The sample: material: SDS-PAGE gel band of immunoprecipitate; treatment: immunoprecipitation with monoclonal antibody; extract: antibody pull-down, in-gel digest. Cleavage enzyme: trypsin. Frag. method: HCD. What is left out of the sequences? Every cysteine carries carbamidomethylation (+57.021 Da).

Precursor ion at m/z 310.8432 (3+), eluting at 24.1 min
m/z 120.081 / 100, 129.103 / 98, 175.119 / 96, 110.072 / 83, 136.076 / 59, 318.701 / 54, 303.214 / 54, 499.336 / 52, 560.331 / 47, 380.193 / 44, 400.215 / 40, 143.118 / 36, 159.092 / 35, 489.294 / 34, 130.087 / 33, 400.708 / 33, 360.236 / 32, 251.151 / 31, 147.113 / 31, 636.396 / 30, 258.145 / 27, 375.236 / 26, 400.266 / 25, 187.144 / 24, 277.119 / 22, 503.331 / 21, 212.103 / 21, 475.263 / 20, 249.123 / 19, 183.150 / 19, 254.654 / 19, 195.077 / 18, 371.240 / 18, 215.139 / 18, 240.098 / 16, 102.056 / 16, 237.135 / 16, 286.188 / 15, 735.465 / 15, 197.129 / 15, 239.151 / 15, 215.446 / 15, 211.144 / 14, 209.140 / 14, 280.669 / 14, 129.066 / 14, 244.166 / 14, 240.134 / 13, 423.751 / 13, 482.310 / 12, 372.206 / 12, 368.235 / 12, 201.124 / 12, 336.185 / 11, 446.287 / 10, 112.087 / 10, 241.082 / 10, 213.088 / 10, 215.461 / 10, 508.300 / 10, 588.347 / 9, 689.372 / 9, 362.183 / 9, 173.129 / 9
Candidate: IQEAWKR - confident, 98%
Modified residues: none
Elemental formula: C42H67N13O11
Theoretical neutral mass: 929.5083 Da
Explained intensity: 25%
Bonds covered: 5 of 6
From protein: Sideroflexin-4 (SFXN4, Q6P4A7)
Protein positions: 85-91
Protein's organism: Homo sapiens
Fragment annotation: 175.12 -> y1 +R | 303.21 -> y2 +K | 489.29 -> y3 +W | 560.33 -> y4 +A | 280.67 -> y4^2+ | 689.37 -> y5 +E | 286.19 -> y2-NH3 | 336.19 -> y5-H2O^2+ | 400.22 -> y6-H2O^2+ | 400.71 -> y6-NH3^2+ | 102.06 -> imm. E | 112.09 -> imm. R-NH3 | 159.09 -> imm. W